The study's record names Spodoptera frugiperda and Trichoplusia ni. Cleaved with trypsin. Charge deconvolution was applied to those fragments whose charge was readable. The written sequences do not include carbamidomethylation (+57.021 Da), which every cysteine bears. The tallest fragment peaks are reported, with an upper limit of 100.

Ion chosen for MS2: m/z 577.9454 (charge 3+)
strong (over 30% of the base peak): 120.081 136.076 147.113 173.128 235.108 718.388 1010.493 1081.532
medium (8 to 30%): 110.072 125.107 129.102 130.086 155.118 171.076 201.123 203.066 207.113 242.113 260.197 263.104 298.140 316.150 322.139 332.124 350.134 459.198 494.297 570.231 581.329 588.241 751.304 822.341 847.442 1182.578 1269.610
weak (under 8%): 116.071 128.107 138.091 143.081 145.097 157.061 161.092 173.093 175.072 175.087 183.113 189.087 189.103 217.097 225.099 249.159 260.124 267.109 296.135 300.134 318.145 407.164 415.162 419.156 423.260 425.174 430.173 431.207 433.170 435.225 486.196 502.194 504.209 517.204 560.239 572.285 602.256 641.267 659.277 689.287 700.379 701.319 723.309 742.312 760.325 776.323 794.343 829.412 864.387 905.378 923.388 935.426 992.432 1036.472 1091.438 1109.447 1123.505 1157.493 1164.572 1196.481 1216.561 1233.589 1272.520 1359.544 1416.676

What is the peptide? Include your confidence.
LSDFSTAYEHSAYIK [near certain]

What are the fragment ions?
147.113 → y1+
260.197 → y2+
423.260 → y3+
494.297 → y4+
581.329 → y5+
718.388 → y6+
1010.493 → y8+
1081.532 → y9+
1182.578 → y10+
1269.610 → y11+
1416.676 → y12+
201.123 → b2+
316.150 → b3+
129.102 → y1-H2O+
130.086 → y1-NH3+
700.379 → y6-H2O+
1164.572 → y10-H2O+
183.113 → b2-H2O+
298.140 → b3-H2O+
173.128 → a2+
145.097 → int TA-CO
161.092 → int ST-CO
171.076 → int ST-H2O
173.093 → int TA
175.072 → int SD-CO
189.087 → int ST
203.066 → int SD
207.113 → int FS-CO
217.097 → int FS-H2O
225.099 → int HS
235.108 → int FS
242.113 → int STA-H2O
260.124 → int STA
263.104 → int DF
267.109 → int EH
296.135 → int HSA
322.139 → int SAY
332.124 → int SDF-H2O
350.134 → int SDF
425.174 → int EHSA
430.173 → int YEH
435.225 → int SAYI
459.198 → int HSAY
517.204 → int YEHS
110.072 → immonium H
120.081 → immonium F
136.076 → immonium Y

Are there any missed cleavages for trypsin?
Zero.

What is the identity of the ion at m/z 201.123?
The annotation at m/z 201.123 is b2+, which stands for the first 2 residues (LS), charge 1+.

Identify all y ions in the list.
y1, y2, y3, y4, y5, y6, y8, y9, y10, y11 and y12.

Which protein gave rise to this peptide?
Complement component 1 Q subcomponent-binding protein, mitochondrial isoform X1 (LOC118269064, A0A9R0D4C4, Spodoptera frugiperda), residues 265 to 279 (shared; other genes: 1).